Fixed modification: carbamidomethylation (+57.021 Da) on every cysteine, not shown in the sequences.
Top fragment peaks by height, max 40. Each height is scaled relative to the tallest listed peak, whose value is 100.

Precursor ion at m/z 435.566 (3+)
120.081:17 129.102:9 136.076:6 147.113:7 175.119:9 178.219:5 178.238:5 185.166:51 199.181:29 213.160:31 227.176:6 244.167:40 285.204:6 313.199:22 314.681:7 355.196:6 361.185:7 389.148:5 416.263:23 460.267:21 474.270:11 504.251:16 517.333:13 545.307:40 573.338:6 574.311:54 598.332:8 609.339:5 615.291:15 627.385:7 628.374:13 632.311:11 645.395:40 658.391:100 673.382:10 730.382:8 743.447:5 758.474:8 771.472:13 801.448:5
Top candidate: RGVFNVQMEPK
Estimated probability: 0.99
Mods: none
Molecular formula: C57H93N17O16S
Monoisotopic mass: 1303.6707 Da
Share of listed intensity explained: 32%
Backbone bonds with an ion: 7 of 10
Protein's organism: Mus musculus
Observed mass: 1303.676 Da
Residues whose order the peaks leave open: R1-V3, M8-E9
Annotated peaks: {"imm F": 120.08, "y1-H2O": 129.10, "y1": 147.11, "y2": 244.17, "a3": 285.20, "b3": 313.20, "y3-H2O": 355.20, "int. QME": 389.15, "b4": 460.27, "y4": 504.25, "b5": 574.31, "y5": 632.31, "b6": 673.38, "b7": 801.45}

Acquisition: Sampled organism(s): Mus musculus. Sample conditions: strain: MIN6; material: small extracellular vesicles from beta cells; treatment: pro-inflammatory cytokines. The digesting enzyme was trypsin. Tandem mass spectra were obtained on Orbitrap Fusion Lumos by means of HCD fragmentation.